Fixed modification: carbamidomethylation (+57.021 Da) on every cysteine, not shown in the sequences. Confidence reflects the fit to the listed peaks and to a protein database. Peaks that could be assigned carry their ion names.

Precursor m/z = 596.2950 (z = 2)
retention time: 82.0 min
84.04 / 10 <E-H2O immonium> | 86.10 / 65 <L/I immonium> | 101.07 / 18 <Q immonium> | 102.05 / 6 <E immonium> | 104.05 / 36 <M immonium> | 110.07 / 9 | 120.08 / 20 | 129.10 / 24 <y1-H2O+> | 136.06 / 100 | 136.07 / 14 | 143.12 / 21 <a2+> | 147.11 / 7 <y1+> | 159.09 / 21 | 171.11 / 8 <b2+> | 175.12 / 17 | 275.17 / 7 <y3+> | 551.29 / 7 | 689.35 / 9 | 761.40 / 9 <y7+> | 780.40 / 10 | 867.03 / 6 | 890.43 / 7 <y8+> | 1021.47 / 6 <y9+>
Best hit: GLMEQCVVGAK 99%
Mods: only the fixed ones; Molecular formula: C49H86N14O16S2; Calculated mass: 1190.5788 Da; Share of listed intensity explained: 52%; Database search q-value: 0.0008; From protein: DNA-binding protein (THAPSDRAFT_34044, B8C3X0); Residues: 27-37

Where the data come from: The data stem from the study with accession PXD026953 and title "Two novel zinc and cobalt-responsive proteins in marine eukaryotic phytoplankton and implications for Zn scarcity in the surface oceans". Recorded for this sample: organism: Thalassiosira pseudonana; strain: CCMP1335; material: whole cells; treatment: zinc added (no cobalt); time: log phase; medium: EDTA-buffered trace metal seawater medium. Cleaved with trypsin. MS used: Q Exactive.